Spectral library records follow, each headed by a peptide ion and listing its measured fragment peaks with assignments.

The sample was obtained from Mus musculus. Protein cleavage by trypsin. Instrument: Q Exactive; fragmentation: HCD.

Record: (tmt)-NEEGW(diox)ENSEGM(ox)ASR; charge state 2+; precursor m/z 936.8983
- 112.087, 4 imm. R-NH3
- 115.087, 5
- 116.071, 5
- 158.092, 14 y1-NH3
- 158.118, 29
- 175.119, 18 y1
- 175.157, 3
- 176.160, 5
- 184.133, 4
- 186.076, 5
- 188.128, 18
- 188.160, 6
- 200.128, 5
- 202.049, 3
- 202.144, 11
- 230.170, 36 whole tag
- 245.125, 13 y2-NH3
- 262.150, 4 y2
- 316.160, 5 y3-NH3
- 316.219, 6 a1
- 329.170, 4
- 331.223, 11
- 333.188, 6 y3
- 344.212, 23 b1
- 375.250, 5
- 376.274, 4
- 419.466, 4
- 445.262, 19 a2
- 473.250, 38 b2
- 574.304, 12 a3
- 602.298, 28 b3
- 646.969, 3
- 659.319, 4 b4
- 676.346, 19
- 689.324, 4 y7-CH4SO
- 704.837, 3
- 706.781, 4
- 745.875, 3
- 803.366, 5 y8-CH4SO
- 823.737, 4
- 825.172, 5
- 849.393, 10 a5
- 860.371, 4 b5-NH3
- 869.881, 5
- 877.389, 6 b5
- 895.893, 6
- 896.386, 10
- 896.883, 17
- 904.898, 100 precursor-CH4SO++
- 929.882, 4
- 978.433, 4 a6
- 1006.433, 10 b6
- 1121.475, 3
- 1133.443, 10
- 1207.498, 10 b8
- 1208.501, 11 b8 isotope
- 1318.523, 5 b9-H2O
- 1336.545, 12 b9
- 1465.582, 4 y13-CH4SO
- 1580.631, 4
- 1635.633, 4
- 1650.666, 3
- 1651.655, 13
- 1783.679, 4
P(correct): 90%

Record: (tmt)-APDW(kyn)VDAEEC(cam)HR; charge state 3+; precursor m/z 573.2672
- 102.056, 8 imm. E
- 110.072, 21 imm. H
- 112.087, 4 imm. R-NH3
- 116.071, 4
- 120.045, 11
- 132.045, 4
- 146.060, 57
- 158.093, 10 y1-NH3
- 158.118, 7
- 159.077, 8 internal DA-CO
- 163.087, 5
- 169.097, 3
- 173.092, 3 internal AE-CO
- 174.055, 47
- 175.119, 47 y1
- 185.637, 8
- 186.076, 15
- 187.072, 4 internal DA
- 188.129, 3
- 188.160, 3
- 191.082, 24
- 199.634, 9
- 201.087, 3 internal AE
- 213.087, 5 internal PD
- 215.103, 3 internal VD
- 227.118, 9
- 230.114, 5
- 230.171, 42 whole tag
- 241.082, 4
- 252.146, 5
- 255.113, 3
- 273.213, 22 a1
- 274.188, 15
- 295.151, 3 y2-NH3
- 298.097, 4 internal C(cam)H
- 301.208, 100 b1
- 312.179, 8 y2
- 356.646, 5 y5-H2O++
- 372.245, 3
- 376.276, 7
- 385.151, 3
- 441.303, 3
- 455.183, 3 y3-NH3
- 472.210, 15 y3
- 485.329, 3
- 495.780, 3
- 512.306, 14
- 513.287, 47 b3
- 530.315, 58
- 566.282, 5
- 583.240, 3 y4-H2O
- 601.252, 18 y4
- 607.293, 3
- 614.371, 4
- 703.362, 22 b4
- 712.282, 3 y5-H2O
- 730.294, 8 y5
- 743.407, 4
- 801.332, 12 y6
- 872.460, 7
- 899.337, 3 y7-NH3
- 916.359, 14 y7
- 917.461, 4 b6
- 988.500, 5 b7
P(correct): 90%